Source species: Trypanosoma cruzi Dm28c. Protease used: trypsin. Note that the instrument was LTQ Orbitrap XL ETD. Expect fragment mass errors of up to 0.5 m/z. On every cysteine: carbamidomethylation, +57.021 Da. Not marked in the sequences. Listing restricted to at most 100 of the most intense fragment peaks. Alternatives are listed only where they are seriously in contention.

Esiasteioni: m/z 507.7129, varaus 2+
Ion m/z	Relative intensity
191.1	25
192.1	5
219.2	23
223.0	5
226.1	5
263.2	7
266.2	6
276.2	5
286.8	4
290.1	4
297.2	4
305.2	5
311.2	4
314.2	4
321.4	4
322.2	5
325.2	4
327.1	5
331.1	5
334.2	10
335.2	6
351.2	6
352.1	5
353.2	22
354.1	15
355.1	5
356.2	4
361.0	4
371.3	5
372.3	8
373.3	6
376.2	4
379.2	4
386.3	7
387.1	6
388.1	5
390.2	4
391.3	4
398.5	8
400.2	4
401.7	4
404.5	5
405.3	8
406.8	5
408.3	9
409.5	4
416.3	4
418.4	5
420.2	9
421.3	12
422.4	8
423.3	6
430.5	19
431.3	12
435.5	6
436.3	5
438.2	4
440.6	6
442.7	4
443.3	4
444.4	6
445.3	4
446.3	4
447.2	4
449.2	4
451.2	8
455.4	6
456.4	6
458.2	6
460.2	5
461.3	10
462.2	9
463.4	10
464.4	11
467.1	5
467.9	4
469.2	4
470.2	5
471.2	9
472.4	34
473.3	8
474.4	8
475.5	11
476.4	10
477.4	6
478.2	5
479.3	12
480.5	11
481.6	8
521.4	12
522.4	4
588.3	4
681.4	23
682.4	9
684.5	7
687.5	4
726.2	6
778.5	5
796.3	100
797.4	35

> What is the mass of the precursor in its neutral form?
From (m/z − 1.00728) × 2 we get 1013.411 Da.

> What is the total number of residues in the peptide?
9 residues.

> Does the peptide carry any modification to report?
No, none.

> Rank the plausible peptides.
AFDCSESAK (99%)

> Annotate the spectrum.
y3 = 305.2; y5 = 521.4; y6 = 681.4; y7 = 796.3; y8 2+ = 472.4; b2 = 219.2; b3 = 334.2; y4-H2O = 416.3; y5 iso1 = 522.4; y6 iso1 = 682.4

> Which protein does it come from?
Mitochondrial RNA binding complex 1 subunit (TCDM_03925, V5BHU4), residues 472 to 480.